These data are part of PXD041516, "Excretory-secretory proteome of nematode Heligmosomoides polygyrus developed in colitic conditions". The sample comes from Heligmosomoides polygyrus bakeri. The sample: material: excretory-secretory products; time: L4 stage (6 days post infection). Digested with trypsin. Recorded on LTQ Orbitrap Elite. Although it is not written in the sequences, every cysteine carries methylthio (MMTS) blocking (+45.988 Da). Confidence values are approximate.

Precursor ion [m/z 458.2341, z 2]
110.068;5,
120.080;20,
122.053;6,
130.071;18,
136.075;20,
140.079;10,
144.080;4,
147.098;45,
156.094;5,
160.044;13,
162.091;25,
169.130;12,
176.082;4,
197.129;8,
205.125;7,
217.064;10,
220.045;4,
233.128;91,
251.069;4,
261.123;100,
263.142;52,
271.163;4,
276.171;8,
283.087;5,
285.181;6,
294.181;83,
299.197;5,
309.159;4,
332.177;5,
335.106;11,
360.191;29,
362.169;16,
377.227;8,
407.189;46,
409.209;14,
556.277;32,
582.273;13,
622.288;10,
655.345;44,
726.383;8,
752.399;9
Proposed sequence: [Delta:H(2)C(2)]-YAVFDFK, probability 85%
Monoisotopic mass: 914.4538 Da
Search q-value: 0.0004
Source protein: ADF-H domain-containing protein (HPBE_LOCUS12570, A0A3P8A8R3)
Species: Heligmosomoides polygyrus
Stretches of unproven order: F6-K7
Peak identities:
Imm-F: 120.080
Imm-Y: 136.075
a1+: 162.091
a2+: 233.128
b2+: 261.123
y2-H2O+: 276.171
y2+: 294.181
b3+: 360.191
int VFD: 362.169
y3+: 409.209
y4+: 556.277
b5+: 622.288
y5+: 655.345
y6+: 726.383